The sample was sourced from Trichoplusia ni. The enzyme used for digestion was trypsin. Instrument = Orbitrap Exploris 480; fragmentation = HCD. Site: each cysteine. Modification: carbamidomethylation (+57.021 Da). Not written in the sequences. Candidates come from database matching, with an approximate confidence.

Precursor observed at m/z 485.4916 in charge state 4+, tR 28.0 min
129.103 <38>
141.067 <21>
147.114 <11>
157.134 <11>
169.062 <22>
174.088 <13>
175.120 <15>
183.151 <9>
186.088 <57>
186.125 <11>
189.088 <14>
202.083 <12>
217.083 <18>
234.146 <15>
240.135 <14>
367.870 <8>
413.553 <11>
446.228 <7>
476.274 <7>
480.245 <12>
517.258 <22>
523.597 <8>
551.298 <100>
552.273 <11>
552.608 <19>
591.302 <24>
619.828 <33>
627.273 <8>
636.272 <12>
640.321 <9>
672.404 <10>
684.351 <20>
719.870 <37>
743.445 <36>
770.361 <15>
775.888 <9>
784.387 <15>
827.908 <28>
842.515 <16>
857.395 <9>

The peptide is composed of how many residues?
A total of 17 residues.

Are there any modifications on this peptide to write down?
No.

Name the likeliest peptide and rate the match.
ANVSEAEHPLLCEGTRR
Certainty: 99%

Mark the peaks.
m/z 175.120: y1
m/z 446.228: y7++
m/z 551.298: y9++
m/z 367.870: y9+++
m/z 619.828: y10++
m/z 413.553: y10+++
m/z 684.351: y11++
m/z 719.870: y12++
m/z 480.245: y12+++
m/z 784.387: y13++
m/z 827.908: y14++
m/z 552.273: y14+++
m/z 186.088: b2
m/z 169.062: b2-NH3
m/z 189.088: SE-CO internal
m/z 217.083: SE internal
m/z 552.608: y14+++ iso1

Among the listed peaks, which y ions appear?
y1, y7, y9, y10, y11, y12, y13 and y14.

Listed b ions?
b2.